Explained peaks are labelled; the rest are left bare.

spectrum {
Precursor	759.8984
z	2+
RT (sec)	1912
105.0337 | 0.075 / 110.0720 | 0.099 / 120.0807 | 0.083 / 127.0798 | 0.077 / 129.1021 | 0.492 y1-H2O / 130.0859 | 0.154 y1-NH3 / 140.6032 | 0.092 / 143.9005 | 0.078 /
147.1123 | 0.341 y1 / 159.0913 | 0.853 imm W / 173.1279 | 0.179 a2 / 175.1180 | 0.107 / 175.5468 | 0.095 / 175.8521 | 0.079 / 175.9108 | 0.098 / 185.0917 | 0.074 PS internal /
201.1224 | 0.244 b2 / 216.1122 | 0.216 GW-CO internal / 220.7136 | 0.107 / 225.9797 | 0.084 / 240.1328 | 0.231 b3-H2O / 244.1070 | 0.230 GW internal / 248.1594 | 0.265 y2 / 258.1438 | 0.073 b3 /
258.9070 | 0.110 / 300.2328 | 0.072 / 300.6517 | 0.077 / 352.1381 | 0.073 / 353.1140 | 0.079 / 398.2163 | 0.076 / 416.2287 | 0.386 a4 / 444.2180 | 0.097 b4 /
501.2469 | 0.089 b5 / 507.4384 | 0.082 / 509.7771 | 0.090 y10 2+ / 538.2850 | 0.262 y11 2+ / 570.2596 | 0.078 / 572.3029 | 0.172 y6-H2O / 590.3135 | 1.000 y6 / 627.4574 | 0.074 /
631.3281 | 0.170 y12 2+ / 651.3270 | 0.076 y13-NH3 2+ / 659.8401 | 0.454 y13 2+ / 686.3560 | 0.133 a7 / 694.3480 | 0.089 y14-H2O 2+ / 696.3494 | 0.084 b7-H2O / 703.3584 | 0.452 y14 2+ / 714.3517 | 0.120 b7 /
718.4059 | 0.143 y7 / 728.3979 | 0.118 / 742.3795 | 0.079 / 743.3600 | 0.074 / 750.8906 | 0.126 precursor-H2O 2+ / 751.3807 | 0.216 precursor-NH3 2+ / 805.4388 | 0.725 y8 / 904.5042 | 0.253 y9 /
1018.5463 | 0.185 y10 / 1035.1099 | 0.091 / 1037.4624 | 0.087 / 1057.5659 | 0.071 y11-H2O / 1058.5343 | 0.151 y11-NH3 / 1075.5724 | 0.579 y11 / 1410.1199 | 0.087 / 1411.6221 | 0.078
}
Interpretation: LSGWGNVSKPSGTTK - 99%
Calculated mass: 1517.7838 Da | Matched intensity: 80% | Bond coverage: 11 of 14 | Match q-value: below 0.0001 | Species: Homo sapiens | Observed mass: 1517.782 Da | Residues the ladder does not order: P10-T13

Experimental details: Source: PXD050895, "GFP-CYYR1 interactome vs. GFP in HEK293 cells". Taxon: Homo sapiens. Sample conditions: strain: HEK293; material: cell lysate; extract: GFP-Trap affinity pull-down. Enzymatic digestion was performed using trypsin. Mass spectrometer: Q Exactive HF-X. Fragmentation method: HCD.